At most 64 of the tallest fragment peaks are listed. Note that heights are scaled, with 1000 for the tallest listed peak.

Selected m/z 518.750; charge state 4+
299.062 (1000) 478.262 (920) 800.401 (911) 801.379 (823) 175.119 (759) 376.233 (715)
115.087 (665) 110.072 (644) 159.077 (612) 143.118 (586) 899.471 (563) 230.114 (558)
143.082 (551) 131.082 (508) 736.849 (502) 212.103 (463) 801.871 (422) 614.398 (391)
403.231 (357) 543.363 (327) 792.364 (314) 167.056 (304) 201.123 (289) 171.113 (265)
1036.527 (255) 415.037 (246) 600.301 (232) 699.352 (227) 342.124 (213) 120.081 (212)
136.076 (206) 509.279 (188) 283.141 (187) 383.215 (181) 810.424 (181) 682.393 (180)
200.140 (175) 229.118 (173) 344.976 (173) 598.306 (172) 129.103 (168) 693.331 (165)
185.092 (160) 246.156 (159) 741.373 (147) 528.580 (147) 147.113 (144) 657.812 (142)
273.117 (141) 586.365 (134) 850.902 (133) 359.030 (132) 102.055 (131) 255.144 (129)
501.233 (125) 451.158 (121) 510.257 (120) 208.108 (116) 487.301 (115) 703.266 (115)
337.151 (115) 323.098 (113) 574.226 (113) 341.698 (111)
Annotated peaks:
175.119	y1 +R
246.156	y2 +A
383.215	y3 +H
598.306	y5 +SQ
699.352	y6 +T
800.401	y7 +T
899.471	y8 +V
1036.527	y9 +H
657.812	y11++ +DY
693.331	y12++ +A
736.849	y13++ +S
850.902	y15++ +VE
143.082	b2 +AA
230.114	b3 +S
600.301	b7
510.257	y9-NH3++
792.364	y14-H2O++
212.103	b3-H2O
283.141	b4-H2O
115.087	a2
131.082	int AS-CO
143.118	int AV-CO
159.077	int AS
171.113	int AV
201.123	int VT
229.118	int VE
102.055	E immonium
110.072	H immonium
136.076	Y immonium
Putative peptide: AASAAVESADYHVTTSQHAR, 99%
Elemental formula: C86H134N28O32
Monoisotopic mass: 2070.9719 Da
Precursor neutral mass: 2070.971 Da

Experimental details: Proteins were digested with trypsin. Spectra were acquired on Q Exactive.